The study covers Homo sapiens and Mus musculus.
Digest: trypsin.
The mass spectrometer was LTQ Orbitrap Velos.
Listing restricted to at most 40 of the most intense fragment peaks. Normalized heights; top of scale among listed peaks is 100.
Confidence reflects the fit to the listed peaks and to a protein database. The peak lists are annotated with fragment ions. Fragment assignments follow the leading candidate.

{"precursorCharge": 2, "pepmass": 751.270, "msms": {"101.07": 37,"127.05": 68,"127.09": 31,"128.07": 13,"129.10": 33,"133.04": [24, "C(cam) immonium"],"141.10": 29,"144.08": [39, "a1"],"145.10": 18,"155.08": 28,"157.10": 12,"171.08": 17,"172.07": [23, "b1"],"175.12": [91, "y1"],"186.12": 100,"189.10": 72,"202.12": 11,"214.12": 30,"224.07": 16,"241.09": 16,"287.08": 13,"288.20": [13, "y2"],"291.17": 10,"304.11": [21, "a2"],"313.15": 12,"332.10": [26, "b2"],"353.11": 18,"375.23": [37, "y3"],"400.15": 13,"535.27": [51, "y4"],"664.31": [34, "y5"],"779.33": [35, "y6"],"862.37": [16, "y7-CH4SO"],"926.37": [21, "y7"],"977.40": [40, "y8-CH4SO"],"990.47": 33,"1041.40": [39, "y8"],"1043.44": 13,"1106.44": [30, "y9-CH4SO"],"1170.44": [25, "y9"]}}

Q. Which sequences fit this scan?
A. [Carbamidomethyl]-NC[Carbamidomethyl]EDM[Oxidation]DEC[Carbamidomethyl]SIR (prob. 90%)

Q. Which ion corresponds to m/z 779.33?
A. The annotation at m/z 779.33 is y6, which stands for the last 6 residues (DECSIR), charge 1+.